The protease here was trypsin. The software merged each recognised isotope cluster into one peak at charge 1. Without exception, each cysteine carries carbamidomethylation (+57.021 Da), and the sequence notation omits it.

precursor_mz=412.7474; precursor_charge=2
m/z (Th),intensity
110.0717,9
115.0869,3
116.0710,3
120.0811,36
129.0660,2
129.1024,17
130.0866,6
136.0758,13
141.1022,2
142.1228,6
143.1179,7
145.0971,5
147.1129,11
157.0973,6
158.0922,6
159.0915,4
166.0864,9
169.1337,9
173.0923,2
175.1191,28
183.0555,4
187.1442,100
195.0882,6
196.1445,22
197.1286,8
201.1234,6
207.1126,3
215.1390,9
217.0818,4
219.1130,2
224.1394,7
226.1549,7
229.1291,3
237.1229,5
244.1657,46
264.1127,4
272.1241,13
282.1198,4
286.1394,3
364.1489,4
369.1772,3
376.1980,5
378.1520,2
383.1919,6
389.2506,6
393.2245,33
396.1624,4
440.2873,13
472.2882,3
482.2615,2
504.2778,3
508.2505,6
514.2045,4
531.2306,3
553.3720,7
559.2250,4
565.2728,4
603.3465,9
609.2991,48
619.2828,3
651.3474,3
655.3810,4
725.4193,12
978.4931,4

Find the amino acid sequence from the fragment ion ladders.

The precursor ion at m/z 412.7474 carries charge 2+, so its neutral mass is 823.480 Da.

y series from the C-terminal end, starting value H2O + H+ (19.018):
y1 147.1129: +128.0951 = K
y2 244.1657: +97.0528 = P
y4 440.2873: +196.1216 = a gap, perhaps P + V
y5 553.3720: +113.0847 = L/I
y7 725.4193: +172.0473 = a gap, perhaps D + G
Intact peptide (MH+) less the final y ion: 99.07 = V

In the b series, reading runs from the N-terminus and begins at a proton (1.007):
b 157.0973: +156.0900 = a gap, perhaps R, or G + V
b 272.1241: +115.0268 = D
b 482.2615: +210.1374 = a gap, perhaps L/I + P
What is left from the last b ion to MH+ less water: 324.22 = an unresolved gap

Across the two ladders, b 157.0973 to the complement of y 725.4193: 57.02 = G
Across the two ladders, b 482.2615 to the complement of y 440.2873: 97.05 = P
Across the two ladders, b 482.2615 to the complement of y 244.1657: 99.07 = V

The peptide that matches is VGDIPVPK, with a calculated mass of 823.480 Da. Telling L from I takes more than these masses.

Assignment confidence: firm
Ions assigned:
* 129.1024 = a2
* 130.0866 = y1-NH3
* 147.1129 = y1
* 157.0973 = b2
* 226.1549 = y2-H2O
* 244.1657 = y2
* 272.1241 = b3
* 286.1394 = internal GDI
* 383.1919 = internal GDIP
* 440.2873 = y4
* 482.2615 = b5
* 553.3720 = y5
* 725.4193 = y7